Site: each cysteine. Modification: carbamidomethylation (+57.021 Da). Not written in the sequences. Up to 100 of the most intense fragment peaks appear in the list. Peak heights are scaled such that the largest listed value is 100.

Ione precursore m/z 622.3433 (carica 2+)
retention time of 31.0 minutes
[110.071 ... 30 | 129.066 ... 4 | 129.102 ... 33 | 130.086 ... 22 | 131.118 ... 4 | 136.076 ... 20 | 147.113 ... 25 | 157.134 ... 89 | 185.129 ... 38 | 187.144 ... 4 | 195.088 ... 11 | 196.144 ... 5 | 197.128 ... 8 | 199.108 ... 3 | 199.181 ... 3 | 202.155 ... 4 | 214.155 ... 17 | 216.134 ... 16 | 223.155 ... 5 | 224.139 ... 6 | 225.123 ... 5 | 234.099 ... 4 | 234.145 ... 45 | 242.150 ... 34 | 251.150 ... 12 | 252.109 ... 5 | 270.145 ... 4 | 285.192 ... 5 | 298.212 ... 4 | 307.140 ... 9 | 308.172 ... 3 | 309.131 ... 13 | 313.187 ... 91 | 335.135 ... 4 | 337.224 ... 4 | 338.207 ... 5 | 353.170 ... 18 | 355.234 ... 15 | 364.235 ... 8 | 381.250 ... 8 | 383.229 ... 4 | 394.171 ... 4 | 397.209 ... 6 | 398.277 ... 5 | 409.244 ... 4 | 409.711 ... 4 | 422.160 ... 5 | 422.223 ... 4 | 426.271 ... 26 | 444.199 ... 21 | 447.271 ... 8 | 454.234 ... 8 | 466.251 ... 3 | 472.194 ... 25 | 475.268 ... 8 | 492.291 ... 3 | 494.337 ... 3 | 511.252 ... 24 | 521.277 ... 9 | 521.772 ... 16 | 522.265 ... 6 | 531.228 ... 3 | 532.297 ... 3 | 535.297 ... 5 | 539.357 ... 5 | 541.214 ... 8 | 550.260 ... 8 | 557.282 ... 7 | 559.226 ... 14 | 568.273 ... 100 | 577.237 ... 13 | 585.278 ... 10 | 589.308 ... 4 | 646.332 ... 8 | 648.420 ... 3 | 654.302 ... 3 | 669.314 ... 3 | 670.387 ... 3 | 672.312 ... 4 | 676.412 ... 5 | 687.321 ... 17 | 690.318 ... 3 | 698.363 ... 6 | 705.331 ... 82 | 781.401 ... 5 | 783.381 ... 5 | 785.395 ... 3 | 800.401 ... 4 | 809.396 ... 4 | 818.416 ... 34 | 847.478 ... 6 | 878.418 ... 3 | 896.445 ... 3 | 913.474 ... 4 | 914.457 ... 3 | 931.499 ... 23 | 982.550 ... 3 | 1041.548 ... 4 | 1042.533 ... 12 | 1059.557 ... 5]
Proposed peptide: ALQLLHGGGYSK
Est. probability: 99%
Modified residues: none; Theoretical neutral mass: 1242.6721 Da; Mass error: -0.0 ppm; Backbone bonds with an ion: 10 of 11
Matched peaks:
  110.071 imm H
  129.102 y1-H2O
  130.086 y1-NH3
  136.076 imm Y
  147.113 y1
  157.134 a2
  185.129 b2
  195.088 internal HG
  214.155 internal LQ-CO
  216.134 y2-H2O
  223.155 internal LH-CO
  234.145 y2
  242.150 internal LQ
  251.150 internal LH
  252.109 internal HGG
  285.192 a3
  308.172 internal LHG
  309.131 internal HGGG
  313.187 b3
  335.135 internal GGGY
  353.170 y7²⁺
  355.234 internal LQL
  364.235 internal LLH
  397.209 y3
  398.277 a4
  409.244 b4-NH3
  409.711 y8²⁺
  426.271 b4
  454.234 y4
  466.251 y9²⁺
  492.291 internal QLLH
  511.252 y5
  521.277 y10-H2O²⁺
  521.772 y10-NH3²⁺
  539.357 b5
  550.260 y6-H2O
  568.273 y6
  648.420 a6
  676.412 b6
  687.321 y7-H2O
  705.331 y7
  800.401 y8-H2O
  818.416 y8
  847.478 b9
  931.499 y9
  1041.548 y10-H2O
  1042.533 y10-NH3
  1059.557 y10

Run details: Sample details: run type: standard. Peptides were fragmented with HCD. Sample: chemically synthesised peptides.